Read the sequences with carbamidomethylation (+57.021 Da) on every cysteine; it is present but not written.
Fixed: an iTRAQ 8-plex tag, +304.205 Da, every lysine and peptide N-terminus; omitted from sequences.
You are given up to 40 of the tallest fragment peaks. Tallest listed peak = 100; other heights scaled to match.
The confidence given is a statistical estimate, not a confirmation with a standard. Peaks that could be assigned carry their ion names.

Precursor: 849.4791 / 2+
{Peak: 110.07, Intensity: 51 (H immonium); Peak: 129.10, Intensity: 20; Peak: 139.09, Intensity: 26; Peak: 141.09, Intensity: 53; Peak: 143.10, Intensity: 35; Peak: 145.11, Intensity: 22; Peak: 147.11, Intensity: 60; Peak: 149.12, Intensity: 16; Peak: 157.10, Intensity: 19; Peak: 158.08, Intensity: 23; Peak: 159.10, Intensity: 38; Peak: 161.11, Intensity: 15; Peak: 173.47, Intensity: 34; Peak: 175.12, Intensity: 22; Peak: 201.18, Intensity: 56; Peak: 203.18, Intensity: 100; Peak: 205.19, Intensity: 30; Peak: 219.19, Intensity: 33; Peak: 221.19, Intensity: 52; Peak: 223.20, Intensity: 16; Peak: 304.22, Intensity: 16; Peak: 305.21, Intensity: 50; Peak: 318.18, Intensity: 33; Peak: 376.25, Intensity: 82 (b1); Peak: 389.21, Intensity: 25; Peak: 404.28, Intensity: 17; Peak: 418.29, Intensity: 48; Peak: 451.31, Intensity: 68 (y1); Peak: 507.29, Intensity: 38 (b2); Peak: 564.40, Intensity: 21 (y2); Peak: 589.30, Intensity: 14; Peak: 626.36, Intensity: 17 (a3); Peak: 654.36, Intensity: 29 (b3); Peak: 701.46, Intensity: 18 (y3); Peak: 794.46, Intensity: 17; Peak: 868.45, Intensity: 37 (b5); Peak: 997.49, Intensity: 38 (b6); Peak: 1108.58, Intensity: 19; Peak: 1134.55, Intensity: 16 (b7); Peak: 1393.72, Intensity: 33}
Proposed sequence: AMFVDEHLK (0.99)
Mods: only the fixed ones
Elemental formula: C63[13C]14H124N18[15N]2O20S
Precursor error: +0.3 ppm
Explained intensity: 31%
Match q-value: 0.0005
Residues the ladder does not order: V4-D5

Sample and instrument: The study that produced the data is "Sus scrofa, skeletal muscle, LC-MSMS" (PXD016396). Taxonomy: Sus scrofa domesticus. Experimental condition: run type: fraction series; strain: Duroc x Landrace x Large White crossbred; material: longissimus dorsi skeletal muscle; multiplexed diets: control (1.31% lysine), lysine deficiency (0.83% lysine), lysine rescue, pooled reference; fraction: 12. Protease for the digest: trypsin. Spectra were acquired by HCD fragmentation; the instrument was Orbitrap Fusion.